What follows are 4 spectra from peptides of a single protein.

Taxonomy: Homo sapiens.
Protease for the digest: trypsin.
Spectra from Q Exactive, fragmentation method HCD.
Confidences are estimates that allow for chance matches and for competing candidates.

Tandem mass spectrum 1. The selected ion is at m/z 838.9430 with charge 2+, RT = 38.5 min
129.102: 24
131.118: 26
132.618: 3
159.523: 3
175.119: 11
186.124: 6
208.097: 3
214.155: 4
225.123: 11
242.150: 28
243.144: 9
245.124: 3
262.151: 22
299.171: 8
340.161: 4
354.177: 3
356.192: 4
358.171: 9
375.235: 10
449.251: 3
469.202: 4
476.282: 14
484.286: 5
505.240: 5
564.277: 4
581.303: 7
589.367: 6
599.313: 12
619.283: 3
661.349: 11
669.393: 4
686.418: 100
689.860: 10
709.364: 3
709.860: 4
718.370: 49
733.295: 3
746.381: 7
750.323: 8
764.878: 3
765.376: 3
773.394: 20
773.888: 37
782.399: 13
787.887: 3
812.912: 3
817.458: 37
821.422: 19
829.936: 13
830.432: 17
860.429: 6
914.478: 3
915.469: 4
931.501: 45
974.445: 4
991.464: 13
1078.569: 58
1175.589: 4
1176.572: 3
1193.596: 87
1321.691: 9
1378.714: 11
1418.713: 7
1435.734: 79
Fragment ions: 175.119 y1, 186.124 internal GK, 214.155 a2, 225.123 b2-17, 242.150 b2, 243.144 internal GGK, 245.124 y2-17, 262.151 y2, 299.171 b3, 356.192 b4, 358.171 internal GGKD, 375.235 y3, 476.282 y4, 484.286 b5, 505.240 internal KDFN, 581.303 b6-18, 589.367 y5, 599.313 b6, 661.349 y11^2+, 669.393 y6-17, 686.418 y6, 689.860 y12^2+, 709.364 y13-18^2+, 709.860 y13-17^2+, 718.370 y13^2+, 746.381 b7, 773.394 y14-18^2+, 773.888 y14-17^2+, 782.399 y14^2+, 817.458 y7, 829.936 parent-18^2+, 830.432 parent-17^2+, 860.429 b8, 914.478 y8-17, 931.501 y8, 974.445 b9-17, 991.464 b9, 1078.569 y9, 1175.589 y10-18, 1176.572 y10-17, 1193.596 y10, 1321.691 y11, 1378.714 y12, 1418.713 y13-17, 1435.734 y13
Proposed peptide: LQGGKDFNMPLTISR, 99%

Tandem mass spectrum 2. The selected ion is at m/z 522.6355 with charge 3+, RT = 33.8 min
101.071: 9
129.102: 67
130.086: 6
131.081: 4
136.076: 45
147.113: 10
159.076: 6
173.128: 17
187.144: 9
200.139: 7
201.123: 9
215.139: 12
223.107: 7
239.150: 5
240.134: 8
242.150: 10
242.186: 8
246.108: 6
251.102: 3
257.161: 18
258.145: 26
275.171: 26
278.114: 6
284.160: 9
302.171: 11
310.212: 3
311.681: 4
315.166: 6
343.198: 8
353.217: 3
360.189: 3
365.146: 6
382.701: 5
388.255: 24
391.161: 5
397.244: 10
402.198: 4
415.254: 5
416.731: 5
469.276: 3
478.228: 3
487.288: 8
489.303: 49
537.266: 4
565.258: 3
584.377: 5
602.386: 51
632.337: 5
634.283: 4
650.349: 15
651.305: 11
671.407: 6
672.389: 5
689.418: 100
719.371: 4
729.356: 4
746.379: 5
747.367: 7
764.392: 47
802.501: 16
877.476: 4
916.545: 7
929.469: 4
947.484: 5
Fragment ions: 101.071 Q immonium, 129.102 y1-18, 130.086 y1-17, 131.081 internal SA-28, 136.076 Y immonium, 147.113 y1, 159.076 internal SA, 173.128 internal LS-28, 187.144 internal LT-28, 201.123 internal LS, 215.139 internal LT, 223.107 internal SY-28, 242.150 internal LQ, 242.186 b2, 246.108 internal SAS, 251.102 internal SY, 257.161 y2-18, 258.145 y2-17, 275.171 y2, 278.114 internal YN, 284.160 internal SLT-18, 302.171 internal SLT, 315.166 internal NLS, 343.198 internal TLQ, 365.146 internal SYN, 382.701 b7^2+, 388.255 y3, 415.254 internal LSLT, 469.276 b5-18, 478.228 internal SYNL, 487.288 b5, 489.303 y4, 584.377 y5-18, 602.386 y5, 632.337 b6-18, 650.349 b6, 671.407 y6-18, 672.389 y6-17, 689.418 y6, 746.379 b7-18, 747.367 b7-17, 764.392 b7, 802.501 y7, 877.476 b8, 916.545 y8, 947.484 b9-17
Proposed peptide: IKSASYNLSLTLQK, 99%

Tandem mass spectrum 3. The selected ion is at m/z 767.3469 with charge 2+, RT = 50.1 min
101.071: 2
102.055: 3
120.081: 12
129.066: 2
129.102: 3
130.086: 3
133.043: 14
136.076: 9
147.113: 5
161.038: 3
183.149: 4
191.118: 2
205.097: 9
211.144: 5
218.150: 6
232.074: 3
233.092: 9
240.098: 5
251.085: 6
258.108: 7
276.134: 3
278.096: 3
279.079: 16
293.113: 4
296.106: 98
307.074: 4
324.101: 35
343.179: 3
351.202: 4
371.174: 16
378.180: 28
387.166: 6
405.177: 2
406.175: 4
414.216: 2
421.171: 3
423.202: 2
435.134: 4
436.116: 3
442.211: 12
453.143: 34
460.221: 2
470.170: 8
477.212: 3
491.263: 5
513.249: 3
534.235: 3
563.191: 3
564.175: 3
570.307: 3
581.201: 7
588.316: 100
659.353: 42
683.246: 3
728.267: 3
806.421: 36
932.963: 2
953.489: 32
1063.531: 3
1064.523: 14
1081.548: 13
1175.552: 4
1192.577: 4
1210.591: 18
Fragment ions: 101.071 Q immonium, 102.055 E immonium, 120.081 F immonium, 129.102 y1-18, 130.086 y1-17, 133.043 a1, 136.076 Y immonium, 147.113 y1, 183.149 internal PL-28, 211.144 internal PL, 218.150 y2, 232.074 internal C[Carbamidomethyl]A, 240.098 internal EQ-18, 258.108 internal EQ, 276.134 internal QF, 293.113 internal YE, 296.106 a2, 324.101 b2, 371.174 internal PLC[Carbamidomethyl], 378.180 y3, 387.166 internal EQF-18, 405.177 internal EQF, 421.171 internal YEQ, 423.202 internal QFF, 435.134 b3-18, 442.211 internal APLC[Carbamidomethyl], 453.143 b3, 491.263 y4, 563.191 b4-18, 564.175 b4-17, 581.201 b4, 588.316 y5, 659.353 y6, 728.267 b5, 806.421 y7, 953.489 y8, 1064.523 y9-17, 1081.548 y9, 1192.577 y10-18, 1210.591 y10
Proposed peptide: C[Carbamidomethyl]YEQFFAPLC[Carbamidomethyl]AK, 99%

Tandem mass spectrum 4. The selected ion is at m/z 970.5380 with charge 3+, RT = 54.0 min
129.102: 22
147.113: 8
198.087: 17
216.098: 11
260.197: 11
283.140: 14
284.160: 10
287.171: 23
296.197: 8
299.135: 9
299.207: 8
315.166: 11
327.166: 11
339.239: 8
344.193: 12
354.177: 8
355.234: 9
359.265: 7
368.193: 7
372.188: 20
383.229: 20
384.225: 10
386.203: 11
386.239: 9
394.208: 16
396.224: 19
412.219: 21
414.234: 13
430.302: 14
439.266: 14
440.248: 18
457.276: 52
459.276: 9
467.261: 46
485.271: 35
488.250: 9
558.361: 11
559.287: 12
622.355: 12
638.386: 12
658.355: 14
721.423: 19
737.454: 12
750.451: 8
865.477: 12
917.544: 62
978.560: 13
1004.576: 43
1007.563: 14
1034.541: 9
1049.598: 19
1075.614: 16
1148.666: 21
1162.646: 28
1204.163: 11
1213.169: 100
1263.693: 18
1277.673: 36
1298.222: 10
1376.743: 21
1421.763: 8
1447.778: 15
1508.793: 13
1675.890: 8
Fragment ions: 129.102 y1-18, 147.113 y1, 198.087 b3-18, 216.098 b3, 260.197 y2, 284.160 internal SPV, 287.171 a4, 299.135 internal PGGS, 315.166 b4, 339.239 internal PIK, 344.193 a5, 354.177 b5-18, 359.265 y3, 372.188 b5, 412.219 internal PGGSL, 430.302 y4, 457.276 a6, 459.276 y8^2+, 467.261 b6-18, 485.271 b6, 488.250 internal PVYQ, 558.361 y5, 559.287 internal PVYQA, 638.386 internal PIKDLA, 658.355 internal PVYQAV, 721.423 y6, 865.477 b19-18^2+, 917.544 y8, 1004.576 y9, 1007.563 y19^2+, 1075.614 y10, 1162.646 y11, 1204.163 y24-18^2+, 1213.169 y24^2+, 1277.673 y12, 1298.222 y26^2+, 1376.743 y13, 1447.778 y14, 1675.890 y16
Proposed peptide: ASGVGLPGGSLPIKDLAVDSASPVYQAVIK, 99%

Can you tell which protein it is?
LIM domain-binding protein 3 (LDB3, O75112).

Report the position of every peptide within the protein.
LQGGKDFNMPLTISR (17-31), IKSASYNLSLTLQK (69-82), ASGVGLPGGSLPIKDLAVDSASPVYQAVIK (222-251), CYEQFFAPLCAK (601-612).

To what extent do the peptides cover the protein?
10% coverage, from 71 of 727 residues.